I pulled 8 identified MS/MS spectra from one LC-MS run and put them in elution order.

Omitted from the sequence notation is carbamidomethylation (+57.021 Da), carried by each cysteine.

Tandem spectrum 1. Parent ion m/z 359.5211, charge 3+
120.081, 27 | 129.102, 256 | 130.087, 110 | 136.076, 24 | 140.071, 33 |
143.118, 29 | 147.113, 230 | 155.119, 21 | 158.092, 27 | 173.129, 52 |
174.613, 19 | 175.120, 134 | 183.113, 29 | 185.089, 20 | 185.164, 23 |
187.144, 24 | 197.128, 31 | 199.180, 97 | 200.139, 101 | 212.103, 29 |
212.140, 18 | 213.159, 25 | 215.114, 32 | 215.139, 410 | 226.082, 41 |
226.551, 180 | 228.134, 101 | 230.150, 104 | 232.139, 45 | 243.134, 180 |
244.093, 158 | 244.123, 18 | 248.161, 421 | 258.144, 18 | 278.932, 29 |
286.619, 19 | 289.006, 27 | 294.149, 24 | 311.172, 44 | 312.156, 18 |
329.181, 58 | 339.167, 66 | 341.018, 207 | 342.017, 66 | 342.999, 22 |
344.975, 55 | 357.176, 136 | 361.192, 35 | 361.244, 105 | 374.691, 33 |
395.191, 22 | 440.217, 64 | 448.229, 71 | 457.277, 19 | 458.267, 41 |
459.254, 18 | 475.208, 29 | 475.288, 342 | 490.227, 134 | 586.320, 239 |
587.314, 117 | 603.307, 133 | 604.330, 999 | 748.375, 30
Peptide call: QTVGDKSWR
Conf.: 0.90
PTMs: none
Monoisotopic mass: 1075.5411 Da
Precursor error: +0.4 ppm
Bonds covered: 4 of 8
Measured neutral mass: 1075.541 Da
Identified fragments: 175.120 -> y1 | 361.192 -> y2 | 448.229 -> y3 | 748.375 -> y6 | 374.691 -> y6++ | 329.181 -> b3 | 158.092 -> y1-NH3 | 212.103 -> b2-H2O | 311.172 -> b3-H2O | 312.156 -> b3-NH3

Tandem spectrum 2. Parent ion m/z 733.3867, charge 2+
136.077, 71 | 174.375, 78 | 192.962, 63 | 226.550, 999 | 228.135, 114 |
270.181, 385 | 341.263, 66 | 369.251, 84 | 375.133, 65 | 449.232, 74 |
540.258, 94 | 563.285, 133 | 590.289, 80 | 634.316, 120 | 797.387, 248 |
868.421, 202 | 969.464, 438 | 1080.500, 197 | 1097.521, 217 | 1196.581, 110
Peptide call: VGIVQTAYANGGSTK
Conf.: 0.99
PTMs: none
Monoisotopic mass: 1464.7573 Da
Precursor error: +1.1 ppm
Bonds covered: 8 of 14
Measured neutral mass: 1464.759 Da
Identified fragments: 449.232 -> y5 | 563.285 -> y6 | 634.316 -> y7 | 797.387 -> y8 | 868.421 -> y9 | 969.464 -> y10 | 1097.521 -> y11 | 1196.581 -> y12 | 270.181 -> b3 | 369.251 -> b4 | 1080.500 -> y11-NH3 | 540.258 -> y11-H2O++ | 590.289 -> y12-NH3++ | 228.135 -> int. VQ | 136.077 -> imm Y

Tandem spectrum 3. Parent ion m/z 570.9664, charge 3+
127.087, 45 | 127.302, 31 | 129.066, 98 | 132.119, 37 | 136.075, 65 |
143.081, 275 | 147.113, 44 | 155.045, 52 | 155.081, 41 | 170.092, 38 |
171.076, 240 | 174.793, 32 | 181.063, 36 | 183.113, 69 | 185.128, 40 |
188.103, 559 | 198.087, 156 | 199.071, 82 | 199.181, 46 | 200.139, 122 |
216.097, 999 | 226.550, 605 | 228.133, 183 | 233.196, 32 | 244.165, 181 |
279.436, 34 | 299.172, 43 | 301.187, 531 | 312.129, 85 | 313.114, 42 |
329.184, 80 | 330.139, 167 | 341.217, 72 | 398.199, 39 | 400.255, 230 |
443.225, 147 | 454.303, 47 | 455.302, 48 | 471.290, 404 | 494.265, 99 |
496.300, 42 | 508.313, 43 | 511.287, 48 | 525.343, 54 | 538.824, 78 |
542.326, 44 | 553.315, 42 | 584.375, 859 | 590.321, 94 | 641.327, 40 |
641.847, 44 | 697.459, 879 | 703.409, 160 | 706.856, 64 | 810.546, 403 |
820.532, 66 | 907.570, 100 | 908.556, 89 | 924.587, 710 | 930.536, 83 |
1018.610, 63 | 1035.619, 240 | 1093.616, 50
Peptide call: LNAMSTYNILEASRK
Conf.: 0.90
PTMs: none
Monoisotopic mass: 1709.8771 Da
Precursor error: +0.2 ppm
Bonds covered: 7 of 14
Source protein: NAD-binding protein (FOMPIDRAFT_50484, S8F9A1)
Measured neutral mass: 1709.877 Da
Identified fragments: 147.113 -> y1 | 590.321 -> y5 | 703.409 -> y6 | 930.536 -> y8 | 1093.616 -> y9 | 706.856 -> y12++ | 228.133 -> b2 | 299.172 -> b3 | 200.139 -> a2 | 136.075 -> imm Y

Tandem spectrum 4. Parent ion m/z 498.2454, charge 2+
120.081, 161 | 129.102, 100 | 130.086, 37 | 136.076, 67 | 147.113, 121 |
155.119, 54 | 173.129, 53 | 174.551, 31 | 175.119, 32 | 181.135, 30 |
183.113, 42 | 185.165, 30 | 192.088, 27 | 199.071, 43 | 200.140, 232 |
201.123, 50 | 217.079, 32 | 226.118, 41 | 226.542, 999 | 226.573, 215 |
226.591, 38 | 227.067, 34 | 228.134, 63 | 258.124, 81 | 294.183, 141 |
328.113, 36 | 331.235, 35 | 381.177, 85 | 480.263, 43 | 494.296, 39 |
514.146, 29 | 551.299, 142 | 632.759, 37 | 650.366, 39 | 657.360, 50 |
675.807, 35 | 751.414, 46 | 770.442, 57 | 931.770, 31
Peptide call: EDTVAWFK
Conf.: 0.99
PTMs: none
Monoisotopic mass: 994.4760 Da
Precursor error: +0.3 ppm
Bonds covered: 6 of 7
Source protein: 60S ribosomal protein L11 (FOMPIDRAFT_1159520, S8FXH3)
Measured neutral mass: 994.476 Da
Identified fragments: 147.113 -> y1 | 294.183 -> y2 | 480.263 -> y3 | 551.299 -> y4 | 650.366 -> y5 | 751.414 -> y6 | 129.102 -> y1-H2O | 130.086 -> y1-NH3 | 227.067 -> b2-H2O | 328.113 -> b3-H2O | 217.079 -> a2 | 120.081 -> imm F

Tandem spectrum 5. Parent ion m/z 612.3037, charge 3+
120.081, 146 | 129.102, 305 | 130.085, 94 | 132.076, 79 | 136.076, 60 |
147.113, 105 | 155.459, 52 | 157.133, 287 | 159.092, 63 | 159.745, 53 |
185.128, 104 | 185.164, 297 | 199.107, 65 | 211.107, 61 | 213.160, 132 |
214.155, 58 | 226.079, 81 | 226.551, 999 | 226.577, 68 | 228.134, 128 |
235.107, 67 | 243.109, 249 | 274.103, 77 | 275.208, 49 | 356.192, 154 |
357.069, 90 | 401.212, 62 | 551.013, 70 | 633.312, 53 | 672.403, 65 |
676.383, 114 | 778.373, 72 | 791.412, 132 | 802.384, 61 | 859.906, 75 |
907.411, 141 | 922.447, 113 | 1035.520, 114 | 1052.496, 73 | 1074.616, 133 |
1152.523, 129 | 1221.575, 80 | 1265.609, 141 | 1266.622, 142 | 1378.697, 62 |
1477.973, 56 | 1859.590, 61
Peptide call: VQSADLWKEFETPER
Conf.: 0.90
PTMs: none
Monoisotopic mass: 1833.8897 Da
Precursor error: -0.2 ppm
Bonds covered: 6 of 14
Source protein: Nucleolar protein 58 (FOMPIDRAFT_1159146, S8FXZ5)
Measured neutral mass: 1833.889 Da
Identified fragments: 401.212 -> y3 | 778.373 -> y6 | 907.411 -> y7 | 1035.520 -> y8 | 1221.575 -> y9 | 228.134 -> b2 | 859.906 -> y14-NH3++ | 211.107 -> b2-NH3 | 120.081 -> imm F | 159.092 -> imm W
Another precursor seems to contribute: VLNQILTEMDGMNVKK, 3+, precursor 611.66. Ions: 147.113 -> y1 | 213.160 -> b2 | 275.208 -> y2 | 676.383 -> y6 | 791.412 -> y7 | 922.447 -> y8 | 1378.697 -> y12

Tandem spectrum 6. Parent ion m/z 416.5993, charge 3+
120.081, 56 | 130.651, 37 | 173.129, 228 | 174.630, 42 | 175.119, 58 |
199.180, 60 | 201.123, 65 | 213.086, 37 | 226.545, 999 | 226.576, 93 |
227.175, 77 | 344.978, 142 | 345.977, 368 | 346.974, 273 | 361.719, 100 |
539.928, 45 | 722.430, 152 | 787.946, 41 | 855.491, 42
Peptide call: SLLLVPHILSR
Conf.: 0.90
PTMs: none
Monoisotopic mass: 1246.7761 Da
Precursor error: -0.1 ppm
Bonds covered: 3 of 10
Source protein: Uncharacterized protein (FOMPIDRAFT_1123433, S8FNU8)
Measured neutral mass: 1246.776 Da
Identified fragments: 175.119 -> y1 | 722.430 -> y6 | 361.719 -> y6++ | 201.123 -> b2 | 173.129 -> a2

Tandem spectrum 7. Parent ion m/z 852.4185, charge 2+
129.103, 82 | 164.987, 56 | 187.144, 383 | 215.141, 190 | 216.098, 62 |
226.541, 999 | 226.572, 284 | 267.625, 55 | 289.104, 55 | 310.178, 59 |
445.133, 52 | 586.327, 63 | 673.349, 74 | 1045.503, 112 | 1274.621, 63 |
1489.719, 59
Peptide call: TISQTQDAWSYIYK
Conf.: 0.90
PTMs: none
Monoisotopic mass: 1702.8203 Da
Precursor error: +1.3 ppm
Bonds covered: 5 of 13
Source protein: Carboxylic ester hydrolase (FOMPIDRAFT_1156199, S8EJQ6)
Measured neutral mass: 1702.822 Da
Identified fragments: 310.178 -> y2 | 586.327 -> y4 | 1045.503 -> y8 | 1274.621 -> y10 | 1489.719 -> y12 | 215.141 -> b2 | 129.103 -> y1-H2O | 187.144 -> a2

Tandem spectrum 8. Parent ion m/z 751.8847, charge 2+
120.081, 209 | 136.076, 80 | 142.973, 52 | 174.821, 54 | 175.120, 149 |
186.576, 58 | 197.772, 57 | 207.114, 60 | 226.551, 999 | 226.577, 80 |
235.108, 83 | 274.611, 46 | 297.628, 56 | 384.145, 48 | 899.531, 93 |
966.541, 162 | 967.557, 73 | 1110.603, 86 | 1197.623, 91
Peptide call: FSASGSPSLAYFLR
Conf.: 0.90
PTMs: none
Monoisotopic mass: 1501.7565 Da
Precursor error: -1.1 ppm
Bonds covered: 5 of 13
Source protein: Zn-dependent exopeptidase (FOMPIDRAFT_1132669, S8DVZ8)
Measured neutral mass: 1501.755 Da
Identified fragments: 175.120 -> y1 | 966.541 -> y8 | 1110.603 -> y10 | 1197.623 -> y11 | 235.108 -> b2 | 207.114 -> a2 | 120.081 -> imm F | 136.076 -> imm Y

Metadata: Sample species: Fomitopsis pinicola. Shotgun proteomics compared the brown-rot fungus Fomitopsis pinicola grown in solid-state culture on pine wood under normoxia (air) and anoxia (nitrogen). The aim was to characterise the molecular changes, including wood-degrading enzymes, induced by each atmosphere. Digestion enzyme: trypsin. Instrument = Orbitrap Exploris 480.